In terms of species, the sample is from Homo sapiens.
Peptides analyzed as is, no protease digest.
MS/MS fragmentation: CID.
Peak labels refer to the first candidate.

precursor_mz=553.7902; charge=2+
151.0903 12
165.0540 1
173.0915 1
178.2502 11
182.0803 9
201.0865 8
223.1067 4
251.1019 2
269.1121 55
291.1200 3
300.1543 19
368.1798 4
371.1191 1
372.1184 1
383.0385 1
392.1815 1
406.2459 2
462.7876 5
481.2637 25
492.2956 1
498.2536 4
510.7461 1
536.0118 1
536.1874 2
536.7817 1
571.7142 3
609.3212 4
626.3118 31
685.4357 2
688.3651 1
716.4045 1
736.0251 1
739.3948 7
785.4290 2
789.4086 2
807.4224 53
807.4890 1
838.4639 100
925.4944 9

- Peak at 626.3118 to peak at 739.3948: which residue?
  The spacing of 113.0830 matches leucine or isoleucine (L/I), whose residue mass is 113.0841.

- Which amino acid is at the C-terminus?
  Tyrosine, Y.

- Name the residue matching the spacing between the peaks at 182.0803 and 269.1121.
  Here the gap is 87.0318, a match for serine (S) with its residue mass of 87.0320.

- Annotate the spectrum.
  182.0803 (y1), 269.1121 (y2), 368.1798 (y3), 481.2637 (y4), 609.3212 (y5), 807.4224 (y7), 201.0865 (b2), 300.1543 (b3), 498.2536 (b5), 626.3118 (b6), 739.3948 (b7), 838.4639 (b8), 925.4944 (b9), 251.1019 (y2-H2O), 789.4086 (y7-H2O), 173.0915 (a2)

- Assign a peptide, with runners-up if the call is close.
  AEVPTQLVSY (0.99)